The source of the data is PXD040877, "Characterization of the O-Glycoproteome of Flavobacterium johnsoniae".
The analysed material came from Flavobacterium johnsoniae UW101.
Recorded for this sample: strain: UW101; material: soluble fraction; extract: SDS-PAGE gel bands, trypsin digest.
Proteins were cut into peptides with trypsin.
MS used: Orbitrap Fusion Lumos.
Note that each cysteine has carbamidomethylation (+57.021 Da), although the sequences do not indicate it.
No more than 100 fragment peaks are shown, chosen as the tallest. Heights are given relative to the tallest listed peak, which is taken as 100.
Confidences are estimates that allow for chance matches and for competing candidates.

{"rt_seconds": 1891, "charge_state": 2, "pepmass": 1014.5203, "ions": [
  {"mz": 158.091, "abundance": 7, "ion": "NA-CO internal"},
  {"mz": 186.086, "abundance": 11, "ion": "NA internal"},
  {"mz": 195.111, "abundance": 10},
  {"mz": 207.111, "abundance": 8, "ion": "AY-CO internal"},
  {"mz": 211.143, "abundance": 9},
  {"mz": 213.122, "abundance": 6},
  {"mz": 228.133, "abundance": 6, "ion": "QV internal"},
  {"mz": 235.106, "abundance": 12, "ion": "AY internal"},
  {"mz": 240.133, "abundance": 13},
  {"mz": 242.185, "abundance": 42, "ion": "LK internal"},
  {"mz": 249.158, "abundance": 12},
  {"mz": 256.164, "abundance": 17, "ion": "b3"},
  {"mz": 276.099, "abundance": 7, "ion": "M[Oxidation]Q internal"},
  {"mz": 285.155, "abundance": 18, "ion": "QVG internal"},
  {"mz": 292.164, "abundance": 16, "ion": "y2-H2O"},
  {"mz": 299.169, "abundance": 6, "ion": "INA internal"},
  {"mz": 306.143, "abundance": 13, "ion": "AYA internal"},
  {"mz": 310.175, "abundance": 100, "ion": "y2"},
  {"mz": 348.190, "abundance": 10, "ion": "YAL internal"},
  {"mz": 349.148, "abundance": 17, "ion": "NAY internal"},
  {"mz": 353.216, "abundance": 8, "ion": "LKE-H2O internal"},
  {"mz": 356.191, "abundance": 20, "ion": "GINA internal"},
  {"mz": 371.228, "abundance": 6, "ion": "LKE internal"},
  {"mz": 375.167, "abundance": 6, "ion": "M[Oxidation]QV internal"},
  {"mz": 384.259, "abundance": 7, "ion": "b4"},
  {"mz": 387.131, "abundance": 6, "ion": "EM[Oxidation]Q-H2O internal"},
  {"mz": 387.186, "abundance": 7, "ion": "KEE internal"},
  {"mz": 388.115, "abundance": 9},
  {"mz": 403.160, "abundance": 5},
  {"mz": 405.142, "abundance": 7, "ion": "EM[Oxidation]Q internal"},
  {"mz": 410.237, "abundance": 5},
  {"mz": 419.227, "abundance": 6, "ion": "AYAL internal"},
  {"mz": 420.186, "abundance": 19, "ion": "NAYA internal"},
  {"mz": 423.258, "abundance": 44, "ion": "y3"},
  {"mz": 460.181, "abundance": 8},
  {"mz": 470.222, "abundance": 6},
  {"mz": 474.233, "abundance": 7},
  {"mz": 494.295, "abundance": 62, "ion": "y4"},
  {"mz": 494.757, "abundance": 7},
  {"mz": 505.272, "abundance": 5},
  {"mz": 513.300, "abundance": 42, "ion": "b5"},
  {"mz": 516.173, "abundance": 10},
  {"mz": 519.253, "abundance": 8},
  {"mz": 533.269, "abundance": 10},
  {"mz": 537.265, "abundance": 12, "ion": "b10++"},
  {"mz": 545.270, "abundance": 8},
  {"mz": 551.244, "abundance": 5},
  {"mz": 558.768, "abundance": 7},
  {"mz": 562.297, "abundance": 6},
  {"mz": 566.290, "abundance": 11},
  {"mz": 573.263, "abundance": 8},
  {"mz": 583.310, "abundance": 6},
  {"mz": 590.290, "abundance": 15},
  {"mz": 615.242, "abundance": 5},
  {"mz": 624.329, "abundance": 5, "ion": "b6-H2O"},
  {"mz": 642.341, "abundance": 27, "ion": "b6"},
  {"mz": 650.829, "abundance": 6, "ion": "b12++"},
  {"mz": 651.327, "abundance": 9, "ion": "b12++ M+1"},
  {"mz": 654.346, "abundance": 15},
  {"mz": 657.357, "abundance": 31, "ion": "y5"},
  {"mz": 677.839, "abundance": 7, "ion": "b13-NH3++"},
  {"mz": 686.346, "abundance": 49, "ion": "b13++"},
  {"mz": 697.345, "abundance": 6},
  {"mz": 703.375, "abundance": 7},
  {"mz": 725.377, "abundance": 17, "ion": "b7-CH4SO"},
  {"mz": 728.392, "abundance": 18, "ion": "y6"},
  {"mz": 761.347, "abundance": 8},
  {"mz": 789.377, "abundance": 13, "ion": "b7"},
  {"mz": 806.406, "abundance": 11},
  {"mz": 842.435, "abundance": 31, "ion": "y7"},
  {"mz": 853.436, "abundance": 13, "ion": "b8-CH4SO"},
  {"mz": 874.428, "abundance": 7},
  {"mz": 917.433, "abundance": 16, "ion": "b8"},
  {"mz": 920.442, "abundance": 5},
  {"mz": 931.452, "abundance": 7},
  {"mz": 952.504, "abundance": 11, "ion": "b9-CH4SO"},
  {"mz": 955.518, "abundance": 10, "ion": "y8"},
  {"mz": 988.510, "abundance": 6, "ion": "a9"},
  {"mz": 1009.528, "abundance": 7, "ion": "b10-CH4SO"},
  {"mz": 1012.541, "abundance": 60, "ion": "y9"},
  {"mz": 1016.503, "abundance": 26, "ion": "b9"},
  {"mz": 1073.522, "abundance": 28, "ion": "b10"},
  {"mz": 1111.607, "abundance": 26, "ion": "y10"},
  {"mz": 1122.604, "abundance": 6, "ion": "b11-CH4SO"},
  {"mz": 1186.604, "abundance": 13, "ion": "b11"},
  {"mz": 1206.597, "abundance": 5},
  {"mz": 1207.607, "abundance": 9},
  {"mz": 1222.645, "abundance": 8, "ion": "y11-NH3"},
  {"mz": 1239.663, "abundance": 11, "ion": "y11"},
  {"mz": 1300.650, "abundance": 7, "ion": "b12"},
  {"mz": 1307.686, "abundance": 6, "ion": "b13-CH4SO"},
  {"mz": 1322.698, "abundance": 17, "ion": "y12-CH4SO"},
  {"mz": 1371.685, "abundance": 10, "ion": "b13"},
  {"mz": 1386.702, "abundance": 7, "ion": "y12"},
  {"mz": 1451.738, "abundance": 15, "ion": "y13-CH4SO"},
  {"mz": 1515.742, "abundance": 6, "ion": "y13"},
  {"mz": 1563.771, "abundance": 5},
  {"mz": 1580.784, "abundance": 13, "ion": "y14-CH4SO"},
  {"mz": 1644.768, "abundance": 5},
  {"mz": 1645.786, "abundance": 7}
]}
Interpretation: AALKEEM[Oxidation]QVGINAYALYK, probability 99%
Calculated monoisotopic mass: 2027.0398 Da | Intensity explained: 78% | Bond coverage: 14 of 17 | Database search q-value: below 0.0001 | Species: Flavobacterium johnsoniae | Order taken from the database: A1-L3, Y17-K18